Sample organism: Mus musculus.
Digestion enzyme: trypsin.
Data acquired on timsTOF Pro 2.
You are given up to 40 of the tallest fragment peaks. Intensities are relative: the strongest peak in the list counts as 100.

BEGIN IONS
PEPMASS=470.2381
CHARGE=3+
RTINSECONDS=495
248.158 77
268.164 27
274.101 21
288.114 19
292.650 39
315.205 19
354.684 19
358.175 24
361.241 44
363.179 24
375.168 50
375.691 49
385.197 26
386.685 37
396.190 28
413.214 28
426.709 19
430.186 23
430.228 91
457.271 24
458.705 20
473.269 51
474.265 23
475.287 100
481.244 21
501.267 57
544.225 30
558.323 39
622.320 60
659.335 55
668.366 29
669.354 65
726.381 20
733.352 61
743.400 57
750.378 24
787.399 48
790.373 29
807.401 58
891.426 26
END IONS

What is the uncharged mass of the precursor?
Multiplying (m/z − 1.00728) by 3 gives a neutral mass of 1407.692 Da.

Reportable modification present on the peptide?
Reportable modification: yes; oxidation on M9.

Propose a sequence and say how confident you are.
KVSDATGQM(+15.99)NLTK
ID confidence: very strong
Also possible: -

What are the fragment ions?
y4 at 475.287, b4 at 430.228, y2 at 248.158, y6-NH3 at 733.352, y5 at 622.320, y7 at 807.401, b5 at 501.267, y7-CH4SO at 743.400, b7 at 659.335, a5 at 473.269, int. M(+15.99)NL at 375.168, y6++ at 375.691, b8 at 787.399, y3 at 361.241, y5-CH4SO at 558.323, b6-H2O++ at 292.650, y7-NH3 at 790.373, b8-H2O++ at 385.197, y8-NH3 at 891.426, y6 at 750.378, y4-H2O at 457.271, y9-H2O++ at 481.244, int. SDA at 274.101, b9-H2O++ at 458.705, b3 at 315.205

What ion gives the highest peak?
The signal at m/z 475.287 corresponds to y4, namely the last 4 residues (NLTK), charge 1+.

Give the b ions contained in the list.
b3, b4, b5, b7 and b8.